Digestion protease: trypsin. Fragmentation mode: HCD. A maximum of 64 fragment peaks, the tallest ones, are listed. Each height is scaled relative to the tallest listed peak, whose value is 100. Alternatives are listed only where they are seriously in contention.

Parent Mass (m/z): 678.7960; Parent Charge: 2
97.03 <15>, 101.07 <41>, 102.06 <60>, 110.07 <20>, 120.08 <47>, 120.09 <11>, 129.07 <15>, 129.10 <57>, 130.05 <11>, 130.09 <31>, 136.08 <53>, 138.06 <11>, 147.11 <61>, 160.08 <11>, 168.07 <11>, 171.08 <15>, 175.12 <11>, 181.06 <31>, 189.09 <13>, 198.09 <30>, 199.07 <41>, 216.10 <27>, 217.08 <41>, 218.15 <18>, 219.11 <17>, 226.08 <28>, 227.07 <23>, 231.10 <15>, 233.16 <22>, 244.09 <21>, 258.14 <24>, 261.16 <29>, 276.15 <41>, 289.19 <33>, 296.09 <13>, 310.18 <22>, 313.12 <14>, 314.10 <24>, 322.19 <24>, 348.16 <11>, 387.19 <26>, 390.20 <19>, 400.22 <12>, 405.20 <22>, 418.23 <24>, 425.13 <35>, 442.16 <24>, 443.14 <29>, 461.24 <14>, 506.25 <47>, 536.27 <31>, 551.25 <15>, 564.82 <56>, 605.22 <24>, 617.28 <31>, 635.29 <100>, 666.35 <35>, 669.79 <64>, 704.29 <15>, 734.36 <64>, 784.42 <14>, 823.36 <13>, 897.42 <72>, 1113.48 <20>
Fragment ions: 101.07 is a1+; 102.06 is E immonium; 129.10 is y1-H2O+; 130.09 is y1-NH3+; 136.08 is Y immonium; 147.11 is y1+; 189.09 is SE-CO internal; 199.07 is SE-H2O internal; 216.10 is a2+; 217.08 is SE internal; 226.08 is b2-H2O+; 227.07 is b2-NH3+; 231.10 is ET internal; 244.09 is b2+; 258.14 is y2-H2O+; 276.15 is y2+; 313.12 is b3-H2O+; 314.10 is b3-NH3+; 387.19 is y3-H2O+; 405.20 is y3+; 442.16 is b4-H2O+; 443.14 is b4-NH3+; 506.25 is y4+; 605.22 is b5-H2O+; 617.28 is y5-H2O+; 635.29 is y5+; 669.79 is prec-H2O++; 704.29 is b6-H2O+; 734.36 is y6+; 897.42 is y7+; 1113.48 is y9+
Rank 1: QDSEYVETEEK
How sure: almost certain
Close rivals: none found
Modified residues: none
Calculated mass: 1355.5729 Da
Precursor error: +3.4 ppm
Intensity explained: 62%
Cleavages seen: 8 of 10
Specificity: one end was not made by the enzyme
Residues the ladder does not order: Q1-D2, S3-E4